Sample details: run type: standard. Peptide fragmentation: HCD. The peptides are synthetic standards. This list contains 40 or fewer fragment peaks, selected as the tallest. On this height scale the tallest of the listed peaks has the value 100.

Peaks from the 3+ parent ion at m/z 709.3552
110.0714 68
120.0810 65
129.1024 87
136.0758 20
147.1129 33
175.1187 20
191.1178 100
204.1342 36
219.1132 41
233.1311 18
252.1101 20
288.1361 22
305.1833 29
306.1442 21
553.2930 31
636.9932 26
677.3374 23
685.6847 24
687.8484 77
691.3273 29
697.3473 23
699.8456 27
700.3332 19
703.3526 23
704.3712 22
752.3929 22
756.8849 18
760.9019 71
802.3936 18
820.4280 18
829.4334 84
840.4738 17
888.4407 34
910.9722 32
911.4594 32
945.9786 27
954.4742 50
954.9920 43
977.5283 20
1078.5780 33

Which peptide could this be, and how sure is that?
AFSYHNSLQTHERLHTGK
Probability correct: 0.99

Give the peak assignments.
110.0714,immonium H
120.0810,immonium F
129.1024,y1-H2O
136.0758,immonium Y
147.1129,y1
191.1178,a2
204.1342,y2
219.1132,b2
252.1101,int HN
288.1361,b3-H2O
305.1833,y3
306.1442,b3
703.3526,precursor-H2O^3
752.3929,y13-NH3^2
760.9019,y13^2
820.4280,y14-H2O^2
829.4334,y14^2
840.4738,y7
910.9722,y15^2
945.9786,y16-NH3^2
954.4742,y16^2
977.5283,y8
1078.5780,y9